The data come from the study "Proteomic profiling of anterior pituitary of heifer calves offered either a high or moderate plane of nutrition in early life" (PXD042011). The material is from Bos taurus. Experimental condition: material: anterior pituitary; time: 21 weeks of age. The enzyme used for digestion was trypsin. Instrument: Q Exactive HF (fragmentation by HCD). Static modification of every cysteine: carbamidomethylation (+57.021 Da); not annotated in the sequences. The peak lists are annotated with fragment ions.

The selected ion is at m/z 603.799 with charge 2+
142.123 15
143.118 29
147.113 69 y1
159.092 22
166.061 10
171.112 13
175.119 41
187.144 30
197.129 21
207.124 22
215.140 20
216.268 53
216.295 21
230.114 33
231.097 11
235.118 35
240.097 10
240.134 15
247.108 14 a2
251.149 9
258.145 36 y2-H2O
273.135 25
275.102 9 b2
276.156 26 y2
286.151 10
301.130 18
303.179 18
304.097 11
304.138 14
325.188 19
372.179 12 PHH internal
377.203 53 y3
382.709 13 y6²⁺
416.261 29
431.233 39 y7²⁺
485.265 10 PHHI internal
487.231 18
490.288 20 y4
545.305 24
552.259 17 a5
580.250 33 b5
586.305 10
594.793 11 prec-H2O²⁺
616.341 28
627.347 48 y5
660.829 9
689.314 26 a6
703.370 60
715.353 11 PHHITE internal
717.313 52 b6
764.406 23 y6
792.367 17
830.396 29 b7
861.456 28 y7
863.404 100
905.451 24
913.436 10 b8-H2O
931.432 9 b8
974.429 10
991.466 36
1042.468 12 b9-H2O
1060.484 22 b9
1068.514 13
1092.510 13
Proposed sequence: (pyro)-QYAPHHITEK
Estimated confidence: very strong, 99%
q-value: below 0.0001 | Taxon: Bos taurus | Order taken from the database: Q1-Y2